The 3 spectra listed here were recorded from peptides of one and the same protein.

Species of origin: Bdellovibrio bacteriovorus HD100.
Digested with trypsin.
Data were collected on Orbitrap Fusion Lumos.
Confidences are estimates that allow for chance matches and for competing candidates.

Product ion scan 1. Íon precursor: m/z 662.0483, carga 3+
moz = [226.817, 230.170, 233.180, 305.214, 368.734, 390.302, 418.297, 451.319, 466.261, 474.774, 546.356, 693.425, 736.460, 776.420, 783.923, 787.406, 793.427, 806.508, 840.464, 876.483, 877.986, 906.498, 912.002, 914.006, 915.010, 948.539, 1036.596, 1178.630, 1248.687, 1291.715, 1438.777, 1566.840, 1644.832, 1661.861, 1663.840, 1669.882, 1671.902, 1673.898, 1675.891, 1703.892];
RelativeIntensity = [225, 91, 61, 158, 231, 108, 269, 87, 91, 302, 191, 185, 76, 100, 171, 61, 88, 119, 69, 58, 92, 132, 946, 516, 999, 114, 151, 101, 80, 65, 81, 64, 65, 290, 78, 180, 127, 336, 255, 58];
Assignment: (tmtpro)-IQFLTEPDREK(tmtpro) 99%
Identified fragments: 305.21 [whole tag], 368.73 [y3++], 390.30 [a1], 418.30 [b1], 451.32 [y1], 466.26 [y5-NH3++], 474.77 [y5++], 546.36 [b2], 693.43 [b3], 736.46 [y3], 783.92 [y10++], 806.51 [b4], 948.54 [y5], 1036.60 [b6], 1178.63 [y7], 1248.69 [b8], 1291.72 [y8], 1438.78 [y9], 1566.84 [y10]

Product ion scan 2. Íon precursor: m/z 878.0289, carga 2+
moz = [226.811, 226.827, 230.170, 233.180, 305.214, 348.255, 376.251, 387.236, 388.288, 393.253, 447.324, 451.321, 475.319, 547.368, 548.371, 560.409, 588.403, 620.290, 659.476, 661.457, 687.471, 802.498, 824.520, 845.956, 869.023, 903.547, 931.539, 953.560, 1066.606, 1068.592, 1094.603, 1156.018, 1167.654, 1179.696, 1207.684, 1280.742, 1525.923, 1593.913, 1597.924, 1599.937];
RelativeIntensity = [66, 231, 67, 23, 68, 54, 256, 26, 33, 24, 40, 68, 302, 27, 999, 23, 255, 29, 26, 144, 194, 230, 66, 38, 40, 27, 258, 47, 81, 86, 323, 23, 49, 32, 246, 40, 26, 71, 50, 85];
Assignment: (tmtpro)-AVLVDEYLPK(tmtpro) 99%
Identified fragments: 305.21 [whole tag], 348.26 [a1], 376.25 [b1], 447.32 [a2], 451.32 [y1], 475.32 [b2], 548.37 [y2], 560.41 [a3], 588.40 [b3], 659.48 [a4], 661.46 [y3], 687.47 [b4], 802.50 [b5], 824.52 [y4], 869.02 [precursor-H2O++], 903.55 [a6], 931.54 [b6], 953.56 [y5], 1066.61 [a7], 1068.59 [y6], 1094.60 [b7], 1167.65 [y7], 1179.70 [a8], 1207.68 [b8], 1280.74 [y8]

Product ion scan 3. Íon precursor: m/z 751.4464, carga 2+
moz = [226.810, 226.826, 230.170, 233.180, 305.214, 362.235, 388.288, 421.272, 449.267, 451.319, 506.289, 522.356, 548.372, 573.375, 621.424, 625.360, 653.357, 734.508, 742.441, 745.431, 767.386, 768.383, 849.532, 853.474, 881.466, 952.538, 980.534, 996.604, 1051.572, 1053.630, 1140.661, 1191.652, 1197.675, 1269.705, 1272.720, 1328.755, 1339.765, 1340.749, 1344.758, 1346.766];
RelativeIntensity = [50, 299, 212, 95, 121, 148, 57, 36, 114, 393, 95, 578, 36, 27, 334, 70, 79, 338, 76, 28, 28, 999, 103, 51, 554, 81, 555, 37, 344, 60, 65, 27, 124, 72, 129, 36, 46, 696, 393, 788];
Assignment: (tmtpro)-GSGFDIVAK(tmtpro) 99%
Identified fragments: 305.21 [whole tag], 362.24 [b1], 421.27 [a2], 449.27 [b2], 451.32 [y1], 506.29 [b3], 522.36 [y2], 621.42 [y3], 625.36 [a4], 653.36 [b4], 734.51 [y4], 742.44 [precursor-H2O++], 768.38 [b5], 849.53 [y5], 853.47 [a6], 881.47 [b6], 952.54 [a7], 980.53 [b7], 996.60 [y6], 1051.57 [b8], 1053.63 [y7], 1140.66 [y8]

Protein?
Putative transcriptional regulator (Bd3465, Q6MHS5).

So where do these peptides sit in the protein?
AVLVDEYLPK (57-66), GSGFDIVAK (67-75), IQFLTEPDREK (108-118).

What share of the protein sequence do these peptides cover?
Covered residues: 30/253 (12%).